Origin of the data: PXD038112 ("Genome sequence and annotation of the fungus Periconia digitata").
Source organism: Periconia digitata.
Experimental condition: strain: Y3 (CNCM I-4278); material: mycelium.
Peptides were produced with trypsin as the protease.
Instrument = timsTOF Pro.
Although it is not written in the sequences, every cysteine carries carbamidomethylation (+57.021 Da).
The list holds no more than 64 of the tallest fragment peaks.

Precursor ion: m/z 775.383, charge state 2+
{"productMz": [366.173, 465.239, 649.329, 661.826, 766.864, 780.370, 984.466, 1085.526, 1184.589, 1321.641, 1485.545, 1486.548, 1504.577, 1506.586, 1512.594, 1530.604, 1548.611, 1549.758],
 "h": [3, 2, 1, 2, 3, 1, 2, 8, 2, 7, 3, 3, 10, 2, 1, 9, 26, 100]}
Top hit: DIHVTTMTQYNVK
Estimated confidence: 90%
PTMs: none | Formula: C67H108N18O22S | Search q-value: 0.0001 | Source protein: 2,3-bisphosphoglycerate-independent phosphoglycerate mutase (PDIGIT_LOCUS12049, A0A9W4XPI4) | Protein's organism: Periconia digitata | Precursor neutral mass: 1548.751 Da | Order taken from the database: D1-I2, T6-K13
Peaks accounted for:
| m/z | ion |
|---|---|
| 984.466 | y8 |
| 1085.526 | y9 +T |
| 1184.589 | y10 +V |
| 1321.641 | y11 +H |
| 366.173 | b3 +DIH |
| 465.239 | b4 +V |
| 649.329 | b6-H2O |
| 780.370 | b7-H2O |
| 766.864 | p-NH3 2+ |
| 1549.758 | p |